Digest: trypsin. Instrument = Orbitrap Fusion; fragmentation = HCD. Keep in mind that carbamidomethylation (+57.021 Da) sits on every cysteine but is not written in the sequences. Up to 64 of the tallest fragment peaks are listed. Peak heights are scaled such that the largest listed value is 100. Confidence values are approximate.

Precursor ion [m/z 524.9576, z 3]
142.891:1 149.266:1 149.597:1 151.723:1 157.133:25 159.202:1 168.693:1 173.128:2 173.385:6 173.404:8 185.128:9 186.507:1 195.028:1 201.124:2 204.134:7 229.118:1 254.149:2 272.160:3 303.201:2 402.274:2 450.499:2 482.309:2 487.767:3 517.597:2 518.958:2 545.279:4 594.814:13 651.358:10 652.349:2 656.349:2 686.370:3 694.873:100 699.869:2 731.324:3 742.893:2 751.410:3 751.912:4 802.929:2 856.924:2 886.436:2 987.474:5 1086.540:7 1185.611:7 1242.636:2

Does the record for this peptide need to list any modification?
Yes. Modification(s): deamidation on N6.

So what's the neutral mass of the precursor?
1571.851 Da, from (m/z − 1.00728) × 3.

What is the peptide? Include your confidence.
ALSLVN(+0.98)REASEVVGK
Posterior probability: 0.98

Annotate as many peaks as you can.
y2 204.134
y3 303.201
y4 402.274
y9++ 487.767
y10++ 545.279
y11++ 594.814
y12++ 651.358
y13++ 694.873
y14++ 751.410
b2 185.128
b3 272.160
y14-NH3++ 742.893
b3-H2O 254.149
a2 157.133
p-H2O+++ 518.958
internal-LS-CO 173.128
internal-LS 201.124
internal-EV 229.118
y14++ M+1 751.912

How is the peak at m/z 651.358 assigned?
The ion y12++ accounts for m/z 651.358: the last 12 residues (LVNREASEVVGK), charge 2+.